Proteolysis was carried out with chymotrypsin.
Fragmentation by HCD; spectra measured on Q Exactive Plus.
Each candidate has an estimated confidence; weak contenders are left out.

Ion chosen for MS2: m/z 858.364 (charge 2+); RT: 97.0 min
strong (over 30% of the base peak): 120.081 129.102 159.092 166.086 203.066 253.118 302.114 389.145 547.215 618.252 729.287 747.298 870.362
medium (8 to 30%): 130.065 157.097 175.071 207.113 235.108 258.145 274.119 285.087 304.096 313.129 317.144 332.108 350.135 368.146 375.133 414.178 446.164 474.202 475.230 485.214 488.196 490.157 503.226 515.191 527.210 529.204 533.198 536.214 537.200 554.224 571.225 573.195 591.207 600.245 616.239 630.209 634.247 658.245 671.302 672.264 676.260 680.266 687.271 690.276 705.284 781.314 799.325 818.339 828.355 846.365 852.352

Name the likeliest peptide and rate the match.
GVTDDGMAVATGSWDSF
Assignment confidence: 0.99

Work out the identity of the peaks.
166.086: y1, 253.118: y2, 159.092: W immonium, 120.081: F immonium, 389.145: int SWD, 129.102: a2, 870.362: y8, 302.114: int WD, 729.287: b8-H2O, 747.298: b8, 203.066: int DS, 446.164: int GSWD, 157.097: b2, 799.325: y7, 332.108: int TDD, 554.224: y4, 350.135: y3-H2O, 828.355: b9-H2O, 274.119: int SW, 852.352: y8-H2O, 375.133: int DGMA, 846.365: b9, 235.108: y2-H2O, 536.214: y4-H2O, 658.245: b7-H2O, 258.145: b3, 527.210: b6-H2O, 676.260: b7, 304.096: int DGM, 175.071: int DS-CO, 317.144: int ATGS, 488.196: b5, 680.266: y6-H2O, 368.146: y3, 781.314: y7-H2O